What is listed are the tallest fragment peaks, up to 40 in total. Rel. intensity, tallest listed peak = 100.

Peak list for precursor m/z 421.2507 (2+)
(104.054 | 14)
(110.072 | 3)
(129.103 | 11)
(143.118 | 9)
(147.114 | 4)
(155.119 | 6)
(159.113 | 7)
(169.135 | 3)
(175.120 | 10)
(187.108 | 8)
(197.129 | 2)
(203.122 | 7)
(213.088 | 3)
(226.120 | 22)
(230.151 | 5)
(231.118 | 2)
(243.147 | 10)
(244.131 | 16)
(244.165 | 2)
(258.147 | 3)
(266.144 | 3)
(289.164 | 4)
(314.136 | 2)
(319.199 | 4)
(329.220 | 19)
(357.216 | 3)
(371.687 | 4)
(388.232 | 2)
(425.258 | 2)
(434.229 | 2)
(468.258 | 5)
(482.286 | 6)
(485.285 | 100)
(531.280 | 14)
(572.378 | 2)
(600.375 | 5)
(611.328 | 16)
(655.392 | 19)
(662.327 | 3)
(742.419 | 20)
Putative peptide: VSGIPVGGR 0.99
Mods: none
Chemical formula: C36H64N12O11
Mass error: +6.0 ppm
Explained intensity: 66%
Order taken from the database: none
Assignments: 159.113 is a(2) | 169.135 is internal PV-CO | 175.120 is y(1) | 187.108 is b(2) | 197.129 is internal PV | 226.120 is b(3)-H2O | 243.147 is y(5)++ | 244.131 is b(3) | 258.147 is internal SGI | 289.164 is y(3) | 329.220 is a(4) | 357.216 is b(4) | 388.232 is y(4) | 468.258 is y(5)-NH3 | 485.285 is y(5) | 655.392 is y(7) | 742.419 is y(8)
Further peaks fit a co-eluting peptide: TKSGIIMPDTAK [z=3] - 147.114 is y(1) | 230.151 is b(2) | 319.199 is y(3) | 434.229 is y(4) | 531.280 is y(5) | 600.375 is b(6)

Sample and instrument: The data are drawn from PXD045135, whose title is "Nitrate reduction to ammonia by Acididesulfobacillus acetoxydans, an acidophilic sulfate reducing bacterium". Taxon: Acididesulfobacillus acetoxydans. Sample conditions: strain: DSM 29876; material: cells; medium: anoxic basal medium with glycerol and yeast extract; time: mid-exponential phase; treatment: nitrate as electron acceptor (20 mM nitrate). Cleaved with trypsin. The instrument in this experiment was Orbitrap Exploris 480; ions were fragmented by HCD.